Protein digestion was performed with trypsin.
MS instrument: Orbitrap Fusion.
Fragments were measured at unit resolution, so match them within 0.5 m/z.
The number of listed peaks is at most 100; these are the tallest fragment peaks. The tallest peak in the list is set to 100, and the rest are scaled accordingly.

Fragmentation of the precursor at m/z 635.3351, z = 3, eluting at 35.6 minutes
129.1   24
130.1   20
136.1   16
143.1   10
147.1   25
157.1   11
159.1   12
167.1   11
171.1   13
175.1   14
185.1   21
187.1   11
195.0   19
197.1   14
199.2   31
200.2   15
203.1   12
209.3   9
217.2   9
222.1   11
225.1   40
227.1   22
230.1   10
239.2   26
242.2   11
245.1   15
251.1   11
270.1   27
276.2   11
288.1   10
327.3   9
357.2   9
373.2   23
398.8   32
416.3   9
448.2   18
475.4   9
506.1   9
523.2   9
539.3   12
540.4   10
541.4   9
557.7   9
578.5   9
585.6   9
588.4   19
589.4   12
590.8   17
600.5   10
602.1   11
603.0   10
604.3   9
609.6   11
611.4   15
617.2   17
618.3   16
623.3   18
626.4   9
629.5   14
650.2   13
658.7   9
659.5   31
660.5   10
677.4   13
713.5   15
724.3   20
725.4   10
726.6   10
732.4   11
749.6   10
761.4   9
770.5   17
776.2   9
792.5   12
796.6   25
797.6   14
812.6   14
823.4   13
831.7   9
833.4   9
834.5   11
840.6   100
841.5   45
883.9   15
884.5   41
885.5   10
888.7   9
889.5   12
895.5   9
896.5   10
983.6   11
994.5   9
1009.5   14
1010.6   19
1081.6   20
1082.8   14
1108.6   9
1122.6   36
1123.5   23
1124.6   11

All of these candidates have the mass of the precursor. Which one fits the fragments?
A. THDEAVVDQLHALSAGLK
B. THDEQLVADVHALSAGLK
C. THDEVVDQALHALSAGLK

THDEQLVADVHALSAGLK, labeled B.

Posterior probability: 0.99
Fragment annotation:
m/z 147.1: y1
m/z 475.4: y5
m/z 588.4: y6
m/z 659.5: y7
m/z 796.6: y8
m/z 398.8: y8++
m/z 895.5: y9
m/z 1010.6: y10
m/z 1081.6: y11
m/z 590.8: y12++
m/z 776.2: y15++
m/z 833.4: y16++
m/z 239.2: b2
m/z 611.4: b5
m/z 724.3: b6
m/z 823.4: b7
m/z 1009.5: b9
m/z 1108.6: b10
m/z 623.3: b11++
m/z 242.2: b4++ or y2-H2O
m/z 660.5: y7 M+1
m/z 725.4: b6 M+1
m/z 797.6: y8 M+1
m/z 1082.8: y11 M+1